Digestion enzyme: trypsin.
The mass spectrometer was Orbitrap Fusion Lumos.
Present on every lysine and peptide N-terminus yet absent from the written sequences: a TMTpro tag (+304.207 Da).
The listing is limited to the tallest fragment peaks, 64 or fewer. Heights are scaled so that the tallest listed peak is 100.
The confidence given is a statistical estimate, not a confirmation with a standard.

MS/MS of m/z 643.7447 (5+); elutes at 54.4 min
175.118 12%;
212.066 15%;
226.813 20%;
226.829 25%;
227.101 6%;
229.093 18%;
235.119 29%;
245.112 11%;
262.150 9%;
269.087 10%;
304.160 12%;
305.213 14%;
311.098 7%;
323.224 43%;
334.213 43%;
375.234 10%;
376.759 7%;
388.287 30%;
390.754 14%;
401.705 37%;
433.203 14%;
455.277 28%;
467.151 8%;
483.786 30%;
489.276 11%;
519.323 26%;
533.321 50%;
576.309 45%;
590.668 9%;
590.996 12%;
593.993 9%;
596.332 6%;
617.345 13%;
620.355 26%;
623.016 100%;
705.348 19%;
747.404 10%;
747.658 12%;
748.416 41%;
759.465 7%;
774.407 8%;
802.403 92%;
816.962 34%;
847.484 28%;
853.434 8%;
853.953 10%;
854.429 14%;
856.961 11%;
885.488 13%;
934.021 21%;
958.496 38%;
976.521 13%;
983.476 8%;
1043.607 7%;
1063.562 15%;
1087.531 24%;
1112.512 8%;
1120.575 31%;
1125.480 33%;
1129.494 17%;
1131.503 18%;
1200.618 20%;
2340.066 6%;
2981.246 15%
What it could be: {"NNGSEVQSLDPHKIEGVPESNISR": "almost certain, 99%"}
Share of listed intensity explained: 38%; Cleavages seen: 13 of 23; Measured neutral mass: 3213.687 Da
Peaks accounted for:
175.118 12% (y(1));
212.066 15% (?);
226.813 20% (?);
226.829 25% (?);
227.101 6% (?);
229.093 18% (?);
235.119 29% (?);
245.112 11% (?);
262.150 9% (y(2));
269.087 10% (?);
304.160 12% (?);
305.213 14% (whole tag);
311.098 7% (?);
323.224 43% (?);
334.213 43% (?);
375.234 10% (y(3));
376.759 7% (?);
388.287 30% (?);
390.754 14% (?);
401.705 37% (y(7)^2+);
433.203 14% (?);
455.277 28% (?);
467.151 8% (?);
483.786 30% (?);
489.276 11% (y(4));
519.323 26% (?);
533.321 50% (?);
576.309 45% (y(5));
590.668 9% (y(13)^3+);
590.996 12% (?);
593.993 9% (?);
596.332 6% (?);
617.345 13% (?);
620.355 26% (?);
623.016 100% (y(14)^3+);
705.348 19% (y(6));
747.404 10% (?);
747.658 12% (?);
748.416 41% (?);
759.465 7% (?);
774.407 8% (?);
802.403 92% (y(7));
816.962 34% (y(12)^2+);
847.484 28% (?);
853.434 8% (?);
853.953 10% (?);
854.429 14% (?);
856.961 11% (?);
885.488 13% (y(13)^2+);
934.021 21% (y(14)^2+);
958.496 38% (y(9));
976.521 13% (?);
983.476 8% (?);
1043.607 7% (?);
1063.562 15% (?);
1087.531 24% (y(10));
1112.512 8% (?);
1120.575 31% (?);
1125.480 33% (?);
1129.494 17% (?);
1131.503 18% (?);
1200.618 20% (y(11));
2340.066 6% (?);
2981.246 15% (?)